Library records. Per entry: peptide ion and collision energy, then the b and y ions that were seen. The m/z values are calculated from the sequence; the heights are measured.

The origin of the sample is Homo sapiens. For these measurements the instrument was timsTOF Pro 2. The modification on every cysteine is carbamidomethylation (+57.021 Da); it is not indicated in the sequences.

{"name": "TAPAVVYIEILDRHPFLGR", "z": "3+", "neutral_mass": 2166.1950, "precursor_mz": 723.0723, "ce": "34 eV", "Mz": [270.145, 499.270, 555.812, 702.382, 814.949, 864.483, 949.536, 998.062], "rel": [45.2, 54.8, 36.5, 43.0, 43.4, 70.3, 100.0, 32.3], "assignment": ["b3", "y8^2", "y9^2", "b7", "y13^2", "y14^2", "y16^2", "y17^2"]}

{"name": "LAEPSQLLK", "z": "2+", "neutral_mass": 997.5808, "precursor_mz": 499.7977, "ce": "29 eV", "Mz": [260.197, 314.171, 373.281, 411.224, 588.372, 626.314, 685.424, 739.398, 814.467, 885.504], "rel": [35.6, 21.1, 11.8, 7.6, 23.9, 17.0, 100.0, 10.2, 52.1, 35.0], "assignment": ["y2", "b3", "y3", "b4", "y5", "b6", "y6", "b7", "y7", "y8"]}

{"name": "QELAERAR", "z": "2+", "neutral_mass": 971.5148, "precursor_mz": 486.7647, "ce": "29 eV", "Mz": [258.108, 371.193, 402.257, 442.230, 531.300, 571.272, 602.337, 715.421, 798.410, 844.464], "rel": [6.0, 4.0, 2.8, 2.3, 33.7, 1.3, 100.0, 80.5, 2.7, 8.7], "assignment": ["b2", "b3", "y3", "b4", "y4", "b5", "y5", "y6", "b7", "y7"]}

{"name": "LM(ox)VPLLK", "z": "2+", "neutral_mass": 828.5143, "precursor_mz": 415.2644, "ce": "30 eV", "Mz": [373.281, 457.248, 470.334, 569.402, 716.438], "rel": [88.4, 100.0, 53.1, 33.3, 85.7], "assignment": ["y3", "b4", "y4", "y5", "y6"]}

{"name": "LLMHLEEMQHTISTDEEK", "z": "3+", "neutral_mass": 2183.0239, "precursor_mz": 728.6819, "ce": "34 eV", "Mz": [358.216, 495.275, 530.251, 608.359, 621.273, 631.805, 659.801, 682.328, 708.305, 724.322, 737.401, 821.389, 866.444, 890.424, 913.915, 922.436, 954.945, 979.435, 997.485, 1059.495, 1125.543, 1187.554], "rel": [76.5, 52.4, 20.8, 61.0, 39.6, 80.8, 97.9, 61.5, 28.3, 40.1, 51.3, 68.5, 41.7, 81.8, 35.8, 18.7, 89.8, 100.0, 34.2, 59.4, 61.0, 56.2], "assignment": ["b3", "b4", "y9^2", "b5", "y5", "b10^2", "y11^2", "b11^2", "y6", "y12^2", "b6", "y7", "b7", "b15^2", "y15^2", "y8", "b16^2", "y16^2", "b8", "y9", "b9", "y10"]}